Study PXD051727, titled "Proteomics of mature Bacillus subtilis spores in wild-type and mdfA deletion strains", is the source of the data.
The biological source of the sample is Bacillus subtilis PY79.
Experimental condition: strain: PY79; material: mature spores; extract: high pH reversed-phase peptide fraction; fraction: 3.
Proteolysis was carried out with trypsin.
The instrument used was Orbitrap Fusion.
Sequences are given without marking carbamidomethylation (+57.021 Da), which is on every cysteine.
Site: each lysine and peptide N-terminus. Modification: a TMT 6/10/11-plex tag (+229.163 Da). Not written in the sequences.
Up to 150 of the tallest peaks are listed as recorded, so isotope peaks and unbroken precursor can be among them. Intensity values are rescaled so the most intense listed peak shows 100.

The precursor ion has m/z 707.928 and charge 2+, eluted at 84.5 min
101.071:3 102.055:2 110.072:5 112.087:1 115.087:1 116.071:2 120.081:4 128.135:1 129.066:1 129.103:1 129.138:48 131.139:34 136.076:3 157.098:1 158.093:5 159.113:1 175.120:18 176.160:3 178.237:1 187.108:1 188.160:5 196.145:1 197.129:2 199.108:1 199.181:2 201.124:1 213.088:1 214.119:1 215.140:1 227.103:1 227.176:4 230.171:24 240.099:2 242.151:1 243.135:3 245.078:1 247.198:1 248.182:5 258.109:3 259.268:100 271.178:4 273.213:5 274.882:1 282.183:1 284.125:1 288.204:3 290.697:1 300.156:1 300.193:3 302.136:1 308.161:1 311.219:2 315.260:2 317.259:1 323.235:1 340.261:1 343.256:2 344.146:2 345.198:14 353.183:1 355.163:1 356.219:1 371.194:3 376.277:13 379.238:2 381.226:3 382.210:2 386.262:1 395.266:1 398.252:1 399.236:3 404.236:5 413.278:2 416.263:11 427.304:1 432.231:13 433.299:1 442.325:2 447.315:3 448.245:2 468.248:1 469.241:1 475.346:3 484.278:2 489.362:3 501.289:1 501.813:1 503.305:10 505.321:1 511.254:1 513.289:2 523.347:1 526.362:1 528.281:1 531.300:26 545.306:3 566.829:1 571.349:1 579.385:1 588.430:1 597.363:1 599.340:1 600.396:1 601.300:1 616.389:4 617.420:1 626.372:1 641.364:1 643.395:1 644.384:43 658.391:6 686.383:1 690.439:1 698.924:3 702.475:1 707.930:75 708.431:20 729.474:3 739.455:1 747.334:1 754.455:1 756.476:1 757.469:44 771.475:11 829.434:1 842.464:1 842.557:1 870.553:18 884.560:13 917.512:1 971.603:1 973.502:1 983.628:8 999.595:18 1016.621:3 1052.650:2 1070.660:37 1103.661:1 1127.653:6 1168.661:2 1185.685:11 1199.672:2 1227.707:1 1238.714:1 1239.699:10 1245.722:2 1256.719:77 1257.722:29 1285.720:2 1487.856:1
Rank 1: DSVILLEQIR - 99%
Backbone bonds with an ion: 9 of 9; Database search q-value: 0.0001; Protein match: Endoribonuclease EndoA (ndoA, P96622); Residues: 72-81; Observed mass: 1413.841 Da
Peak identities: 101.071 Q immonium, 102.055 E immonium, 112.087 R-17 immonium, 128.135 reporter, 129.138 reporter, 131.139 reporter, 158.093 y1-17, 159.113 internal SV-28, 175.120 y1, 187.108 internal SV, 199.181 internal IL-28, 215.140 internal LE-28, 227.176 internal IL, 230.171 intact tag, 240.099 internal EQ-18, 242.151 internal QI, 243.135 internal LE, 258.109 internal EQ, 271.178 y2-17, 282.183 internal SVI-18, 288.204 y2, 300.193 internal SVI, 340.261 internal ILL, 345.198 b1, 353.183 internal LEQ-18, 356.219 internal LLE, 371.194 internal LEQ, 398.252 y3-18, 399.236 y3-17, 404.236 a2, 413.278 internal SVIL, 416.263 y3, 432.231 b2, 484.278 internal LLEQ, 503.305 a3, 513.289 b3-18, 528.281 y4-17, 531.300 b3, 545.306 y4, 616.389 a4, 626.372 b4-18, 641.364 y5-17, 644.384 b4, 658.391 y5, 698.924 precursor-18^2, 707.930 precursor^2, 708.431 precursor^2+i, 729.474 a5, 739.455 b5-18, 754.455 y6-17, 757.469 b5, 771.475 y6, 842.557 a6, 870.553 b6, 884.560 y7, 971.603 a7, 983.628 y8, 999.595 b7, 1052.650 y9-18, 1070.660 y9, 1127.653 b8